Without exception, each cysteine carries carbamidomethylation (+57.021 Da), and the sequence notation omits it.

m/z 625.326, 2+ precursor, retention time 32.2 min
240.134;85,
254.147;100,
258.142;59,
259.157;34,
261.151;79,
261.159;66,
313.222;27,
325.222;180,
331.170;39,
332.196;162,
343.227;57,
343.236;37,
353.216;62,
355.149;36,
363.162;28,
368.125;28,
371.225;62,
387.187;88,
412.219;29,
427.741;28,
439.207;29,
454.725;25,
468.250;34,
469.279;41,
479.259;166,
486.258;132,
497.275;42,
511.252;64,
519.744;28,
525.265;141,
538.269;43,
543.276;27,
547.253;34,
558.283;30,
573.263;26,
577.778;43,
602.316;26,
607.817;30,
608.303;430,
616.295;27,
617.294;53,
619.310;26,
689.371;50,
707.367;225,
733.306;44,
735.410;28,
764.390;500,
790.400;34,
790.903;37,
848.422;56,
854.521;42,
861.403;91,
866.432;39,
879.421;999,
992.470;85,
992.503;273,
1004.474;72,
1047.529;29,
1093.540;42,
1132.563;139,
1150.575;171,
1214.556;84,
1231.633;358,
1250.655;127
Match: VGTIDGVEFAGGK (prob. 99%)
Modifications: none | Chemical formula: C55H88N14O19 | Calculated monoisotopic mass: 1248.6350 Da | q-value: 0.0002 | Measured neutral mass: 1248.637 Da | Peptide ends: one end was not made by the enzyme | Order not shown by the fragments: G11-K13
Fragment ions: 240.134 (b3-H2O), 258.142 (b3), 261.159 (y3), 332.196 (y4), 343.236 (a4), 353.216 (b4-H2O), 371.225 (b4), 387.187 (internal GTID), 468.250 (b5-H2O), 479.259 (y5), 486.258 (b5), 525.265 (b6-H2O), 538.269 (y11-H2O++), 543.276 (b6), 608.303 (y6), 689.371 (y7-H2O), 707.367 (y7), 764.390 (y8), 861.403 (y9-H2O), 879.421 (y9), 992.503 (y10), 1093.540 (y11), 1132.563 (y12-H2O), 1150.575 (y12)

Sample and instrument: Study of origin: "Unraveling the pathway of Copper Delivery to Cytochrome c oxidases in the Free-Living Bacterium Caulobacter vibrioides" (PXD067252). Taxonomy: Caulobacter vibrioides NA1000. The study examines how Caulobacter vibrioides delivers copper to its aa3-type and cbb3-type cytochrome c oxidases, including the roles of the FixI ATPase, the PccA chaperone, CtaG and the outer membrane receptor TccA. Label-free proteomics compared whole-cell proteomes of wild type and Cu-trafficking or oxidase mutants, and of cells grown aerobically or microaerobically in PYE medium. Experimental condition: strain: NA1000; material: whole cells. Proteins were proteolysed with trypsin. For these measurements the instrument was timsTOF Pro.